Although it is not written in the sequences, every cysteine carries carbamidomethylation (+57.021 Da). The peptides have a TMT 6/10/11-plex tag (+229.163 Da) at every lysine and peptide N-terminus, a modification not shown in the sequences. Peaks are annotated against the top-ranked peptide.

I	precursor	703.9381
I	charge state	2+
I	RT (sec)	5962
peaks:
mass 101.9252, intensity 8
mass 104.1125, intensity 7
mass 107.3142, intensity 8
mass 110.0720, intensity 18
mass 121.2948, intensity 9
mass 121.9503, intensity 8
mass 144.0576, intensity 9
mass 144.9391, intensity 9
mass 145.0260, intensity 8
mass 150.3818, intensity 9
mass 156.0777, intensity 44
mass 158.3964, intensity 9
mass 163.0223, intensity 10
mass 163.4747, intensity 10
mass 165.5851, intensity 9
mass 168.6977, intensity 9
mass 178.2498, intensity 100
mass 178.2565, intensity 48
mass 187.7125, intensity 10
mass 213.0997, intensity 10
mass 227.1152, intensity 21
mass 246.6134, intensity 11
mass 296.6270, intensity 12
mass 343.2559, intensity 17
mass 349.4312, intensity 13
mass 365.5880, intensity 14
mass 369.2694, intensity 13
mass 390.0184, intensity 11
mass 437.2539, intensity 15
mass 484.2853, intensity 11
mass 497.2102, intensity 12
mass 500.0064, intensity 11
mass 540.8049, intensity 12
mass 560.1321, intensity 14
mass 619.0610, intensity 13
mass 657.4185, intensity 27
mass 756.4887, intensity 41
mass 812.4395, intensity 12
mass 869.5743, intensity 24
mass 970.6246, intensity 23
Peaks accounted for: y1 +H 156.0777 | y2 +A 227.1152 | y4 +PL 437.2539 | b1 +I 343.2559 | b5 657.4185 | b6 +V 756.4887 | b7 +I 869.5743 | b8 +T 970.6246 | H immonium 110.0720
Putative peptide: IISGGVITPLAH (0.99)
Chemical formula: C62[13C]4H112N15[15N]O17
Calculated monoisotopic mass: 1405.8496 Da
Precursor error: +8.6 ppm
Share of listed intensity explained: 34%
Cleavages seen: 7 of 11
Source protein: FAD-dependent pyridine nucleotide-disulphide oxidoreductase (Dhaf_0883, B8FX60)
Residues: 328-339
Protein's organism: Desulfitobacterium hafniense
Order not shown by the fragments: I2-G5, P9-L10

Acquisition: Sample species: Desulfitobacterium hafniense DCB-2. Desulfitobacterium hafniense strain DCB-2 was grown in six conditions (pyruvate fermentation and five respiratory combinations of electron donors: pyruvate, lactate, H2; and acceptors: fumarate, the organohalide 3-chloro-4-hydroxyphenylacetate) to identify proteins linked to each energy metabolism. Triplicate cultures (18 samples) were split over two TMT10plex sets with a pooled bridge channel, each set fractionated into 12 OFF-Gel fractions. Proteolytic enzyme: trypsin. Acquisition details: instrument Orbitrap Fusion Lumos, fragmentation HCD.